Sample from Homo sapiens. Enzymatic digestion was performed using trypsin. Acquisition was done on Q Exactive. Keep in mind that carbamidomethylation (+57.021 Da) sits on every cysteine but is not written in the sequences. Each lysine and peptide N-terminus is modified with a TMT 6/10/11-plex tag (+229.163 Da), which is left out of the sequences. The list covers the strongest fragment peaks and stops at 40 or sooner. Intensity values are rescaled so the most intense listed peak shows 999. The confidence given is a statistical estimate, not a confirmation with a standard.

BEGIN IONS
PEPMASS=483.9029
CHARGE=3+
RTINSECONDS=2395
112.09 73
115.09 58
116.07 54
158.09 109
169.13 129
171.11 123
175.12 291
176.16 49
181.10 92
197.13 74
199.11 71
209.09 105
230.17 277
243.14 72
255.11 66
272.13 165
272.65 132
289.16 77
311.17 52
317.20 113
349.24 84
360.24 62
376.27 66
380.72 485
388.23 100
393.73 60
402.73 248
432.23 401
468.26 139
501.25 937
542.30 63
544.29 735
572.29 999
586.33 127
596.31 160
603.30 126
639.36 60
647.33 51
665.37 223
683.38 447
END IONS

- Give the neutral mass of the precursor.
  Using (m/z − 1.00728) × 3, the mass is 1448.687 Da.

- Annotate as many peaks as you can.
  y1 +R 175.12, y2 +N 289.16, y3 +V 388.23, y4(2+) +P 243.14, y5 +T 586.33, y6 +P 683.38, b1 +S 317.20, b2 +D 432.23, y1-NH3 158.09, y2-NH3 272.13, y4-NH3 468.26, y6-H2O 665.37, b3-H3PO4 501.25, b4-H3PO4 572.29, internal-PV-CO 169.13, internal-PT-CO 171.11, internal-PT-H2O 181.10, internal-PV 197.13, internal-PT 199.11, internal-PVN 311.17, Imm-R-NH3 112.09, cleaved tag 230.17

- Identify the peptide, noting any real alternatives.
  SDS[Phospho]APPTPVNR
ID confidence: very strong

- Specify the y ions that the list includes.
  y1, y2, y3, y4, y5 and y6.

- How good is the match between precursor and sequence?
  The mass error is +0.3 ppm, as the calculated m/z is 483.9027.

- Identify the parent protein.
  Ral GTPase-activating protein subunit beta (RALGAPB, Q86X10), residues 357 to 367.